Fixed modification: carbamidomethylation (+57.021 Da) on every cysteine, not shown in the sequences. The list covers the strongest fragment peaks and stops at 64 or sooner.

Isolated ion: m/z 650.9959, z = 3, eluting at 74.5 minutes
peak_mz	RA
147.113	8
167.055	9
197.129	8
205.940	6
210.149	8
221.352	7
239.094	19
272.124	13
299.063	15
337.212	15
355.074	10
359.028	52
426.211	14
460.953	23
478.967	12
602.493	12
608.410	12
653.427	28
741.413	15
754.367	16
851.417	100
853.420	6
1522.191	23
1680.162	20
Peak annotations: {"y1 +K": 147.113, "y6": 754.367, "y7 +P": 851.417, "y7²⁺": 426.211, "b3 +GVD": 272.124, "b7": 741.413}
Best hit: GVDLKDLVEMPTEEFTK (very likely, 90%)
Calculated mass: 1949.9656 Da
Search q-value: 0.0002
Protein: Small ribosomal subunit protein uS19 (RPS15, A0A1D8PK22)
Taxon: Candida albicans
Residues whose order the peaks leave open: G1-D3, L4-L7, V8-M10, T12-T16

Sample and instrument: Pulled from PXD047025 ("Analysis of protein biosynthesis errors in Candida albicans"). The sample comes from Candida albicans. Sample details: strain: T0; genotype: wild type; material: cells; medium: YPD; time: exponential phase (OD 1.0-1.5). The enzyme used for digestion was trypsin. The instrument used was Q Exactive.